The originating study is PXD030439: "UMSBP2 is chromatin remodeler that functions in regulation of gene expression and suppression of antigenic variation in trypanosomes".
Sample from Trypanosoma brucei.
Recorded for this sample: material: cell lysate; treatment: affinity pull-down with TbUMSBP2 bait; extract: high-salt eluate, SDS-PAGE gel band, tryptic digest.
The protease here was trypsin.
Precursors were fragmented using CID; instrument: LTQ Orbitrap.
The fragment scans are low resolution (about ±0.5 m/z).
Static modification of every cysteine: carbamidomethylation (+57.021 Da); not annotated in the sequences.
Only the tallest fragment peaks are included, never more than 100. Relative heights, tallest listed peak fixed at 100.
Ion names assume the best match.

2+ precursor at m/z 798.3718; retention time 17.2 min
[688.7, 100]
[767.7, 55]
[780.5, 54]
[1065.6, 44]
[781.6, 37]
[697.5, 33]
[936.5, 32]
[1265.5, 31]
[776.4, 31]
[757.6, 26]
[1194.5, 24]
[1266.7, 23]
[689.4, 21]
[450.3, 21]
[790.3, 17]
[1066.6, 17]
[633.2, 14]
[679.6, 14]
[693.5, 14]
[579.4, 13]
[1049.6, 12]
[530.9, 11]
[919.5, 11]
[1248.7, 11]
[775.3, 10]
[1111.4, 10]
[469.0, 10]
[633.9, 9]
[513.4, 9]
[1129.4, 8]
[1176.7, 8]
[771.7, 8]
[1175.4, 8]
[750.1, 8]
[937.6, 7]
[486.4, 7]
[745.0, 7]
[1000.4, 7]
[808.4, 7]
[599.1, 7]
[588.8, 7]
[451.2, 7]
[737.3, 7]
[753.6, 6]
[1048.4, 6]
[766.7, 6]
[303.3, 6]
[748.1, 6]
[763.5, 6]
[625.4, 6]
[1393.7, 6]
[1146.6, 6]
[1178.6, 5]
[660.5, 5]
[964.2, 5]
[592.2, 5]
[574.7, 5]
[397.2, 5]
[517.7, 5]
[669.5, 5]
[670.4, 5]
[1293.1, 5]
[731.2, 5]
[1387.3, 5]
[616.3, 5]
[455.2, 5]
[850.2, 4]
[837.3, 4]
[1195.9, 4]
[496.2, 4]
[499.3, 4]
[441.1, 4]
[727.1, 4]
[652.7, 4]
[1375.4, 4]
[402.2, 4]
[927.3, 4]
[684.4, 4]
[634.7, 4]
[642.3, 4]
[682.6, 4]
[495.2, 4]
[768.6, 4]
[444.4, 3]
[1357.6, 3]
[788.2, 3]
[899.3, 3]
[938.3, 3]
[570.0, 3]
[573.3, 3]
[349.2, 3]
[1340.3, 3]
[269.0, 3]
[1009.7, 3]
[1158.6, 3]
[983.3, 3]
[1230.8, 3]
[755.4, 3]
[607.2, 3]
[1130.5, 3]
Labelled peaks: 402.2 -> b4 | 450.3 -> y3 | 451.2 -> y3+i | 469.0 -> y7^2 | 513.4 -> b5-18 | 579.4 -> y4 | 633.2 -> y10^2 | 642.3 -> b6-18 | 693.5 -> y5 | 697.5 -> y11^2 | 919.5 -> y7-17 | 936.5 -> y7 | 937.6 -> y7+i | 1000.4 -> b9-17 | 1065.6 -> y8 | 1066.6 -> y8+i | 1129.4 -> b10-17 | 1130.5 -> b10-17+i | 1146.6 -> b10 | 1176.7 -> y9-18 | 1194.5 -> y9 | 1248.7 -> y10-17 | 1265.5 -> y10
Sequence: TTQAEEENNEFKR [99%]
Chemical formula: C65H102N20O27 | Precursor mass error: +4.2 ppm | Explained intensity: 32% | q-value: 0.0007 | Source protein: Uncharacterized protein (Tb11.1380, Q4FKA8) | Protein positions: 105-117 | Organism: Trypanosoma brucei | Order not shown by the fragments: E7-N8, F11-R13